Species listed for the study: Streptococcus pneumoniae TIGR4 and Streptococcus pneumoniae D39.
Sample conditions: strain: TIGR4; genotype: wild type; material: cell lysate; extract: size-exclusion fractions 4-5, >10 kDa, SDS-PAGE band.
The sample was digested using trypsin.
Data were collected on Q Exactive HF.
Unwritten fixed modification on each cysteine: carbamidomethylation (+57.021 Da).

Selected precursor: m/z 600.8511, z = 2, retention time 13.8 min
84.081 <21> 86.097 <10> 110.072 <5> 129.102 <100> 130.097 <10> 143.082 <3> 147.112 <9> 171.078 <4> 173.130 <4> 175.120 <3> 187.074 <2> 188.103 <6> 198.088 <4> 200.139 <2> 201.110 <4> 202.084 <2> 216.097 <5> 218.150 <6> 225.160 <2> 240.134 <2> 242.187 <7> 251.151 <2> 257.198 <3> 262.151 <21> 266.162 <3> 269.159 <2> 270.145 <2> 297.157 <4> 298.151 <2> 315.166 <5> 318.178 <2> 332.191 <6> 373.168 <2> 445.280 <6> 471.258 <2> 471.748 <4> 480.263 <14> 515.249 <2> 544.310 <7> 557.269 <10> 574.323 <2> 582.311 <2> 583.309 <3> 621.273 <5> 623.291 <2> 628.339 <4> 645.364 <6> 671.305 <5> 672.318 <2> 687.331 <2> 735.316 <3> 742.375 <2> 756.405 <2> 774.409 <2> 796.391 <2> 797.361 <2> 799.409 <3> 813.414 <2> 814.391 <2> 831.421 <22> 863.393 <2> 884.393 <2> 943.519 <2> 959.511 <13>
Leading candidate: LKKGEAELNAK
P(correct): 0.99
Molecular formula: C52H93N15O17
Precursor error: +0.2 ppm
Share of listed intensity explained: 63%
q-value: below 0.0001
Protein match: Pneumococcal surface protein A (pspA, A0A0H2UMZ8)
Organism: Streptococcus pneumoniae
Precursor neutral mass: 1199.688 Da
Peak labels: 84.081 is immonium K-NH3, 86.097 is immonium L/I, 129.102 is y1-H2O, 147.112 is y1, 200.139 is y2-H2O, 218.150 is y2, 225.160 is b2-NH3, 242.187 is b2, 315.166 is y3-NH3, 332.191 is y3, 445.280 is y4, 471.258 is y9-H2O++, 471.748 is y9-NH3++, 480.263 is y9++, 544.310 is y10++, 574.323 is y5, 628.339 is y6-NH3, 645.364 is y6, 774.409 is y7, 813.414 is y8-H2O, 814.391 is y8-NH3, 831.421 is y8, 959.511 is y9